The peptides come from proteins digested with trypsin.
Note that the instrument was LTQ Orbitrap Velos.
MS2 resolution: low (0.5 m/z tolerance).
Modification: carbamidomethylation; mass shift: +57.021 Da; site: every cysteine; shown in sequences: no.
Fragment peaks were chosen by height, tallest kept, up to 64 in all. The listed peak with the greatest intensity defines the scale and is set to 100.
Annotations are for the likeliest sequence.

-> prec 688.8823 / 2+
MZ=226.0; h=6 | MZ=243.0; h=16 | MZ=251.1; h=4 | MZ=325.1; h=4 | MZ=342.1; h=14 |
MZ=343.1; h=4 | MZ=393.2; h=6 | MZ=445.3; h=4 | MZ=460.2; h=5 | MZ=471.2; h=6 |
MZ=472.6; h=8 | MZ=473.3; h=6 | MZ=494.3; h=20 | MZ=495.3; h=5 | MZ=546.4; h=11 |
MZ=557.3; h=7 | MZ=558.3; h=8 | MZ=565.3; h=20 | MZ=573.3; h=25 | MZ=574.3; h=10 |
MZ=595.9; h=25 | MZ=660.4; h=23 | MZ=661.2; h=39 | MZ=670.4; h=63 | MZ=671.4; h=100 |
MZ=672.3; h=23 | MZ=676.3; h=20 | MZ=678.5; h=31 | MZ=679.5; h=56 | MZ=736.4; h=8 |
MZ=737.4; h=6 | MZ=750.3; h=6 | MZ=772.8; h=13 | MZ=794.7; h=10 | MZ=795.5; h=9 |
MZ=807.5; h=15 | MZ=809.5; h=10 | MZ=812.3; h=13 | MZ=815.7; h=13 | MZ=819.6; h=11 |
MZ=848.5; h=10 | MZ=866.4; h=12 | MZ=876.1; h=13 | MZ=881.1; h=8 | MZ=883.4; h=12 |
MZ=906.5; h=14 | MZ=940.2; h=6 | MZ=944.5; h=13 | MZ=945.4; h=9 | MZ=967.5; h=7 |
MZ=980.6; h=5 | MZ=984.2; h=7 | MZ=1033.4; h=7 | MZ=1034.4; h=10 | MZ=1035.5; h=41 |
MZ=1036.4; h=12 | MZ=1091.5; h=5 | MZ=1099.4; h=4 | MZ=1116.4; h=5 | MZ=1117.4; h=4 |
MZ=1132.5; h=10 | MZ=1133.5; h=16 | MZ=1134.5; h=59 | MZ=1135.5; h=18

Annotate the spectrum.
1134.5 y10, 679.5 precursor-18(2+), 1035.5 y9, 678.5 y6, 660.4 y6-18, 565.3 y5, 494.3 y4, 1135.5 y10 13C, 243.0 b2, 906.5 y8, 342.1 b3, 812.3 b7, 1036.4 y9 13C, 883.4 b8, 866.4 b8-17, 558.3 a5, 967.5 b9-17, 226.0 b2-17, 471.2 b4, 393.2 y3, 495.3 y4 13C, 325.1 b3-17

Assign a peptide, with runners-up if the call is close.
- NQVEDLLATLEK(+4), confident, 99%

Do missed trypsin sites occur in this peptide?
None were missed.

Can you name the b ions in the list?
b2, b3, b4, b7 and b8.

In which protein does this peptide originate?
Nicastrin (NCSTN, Q92542), residues 392 to 403.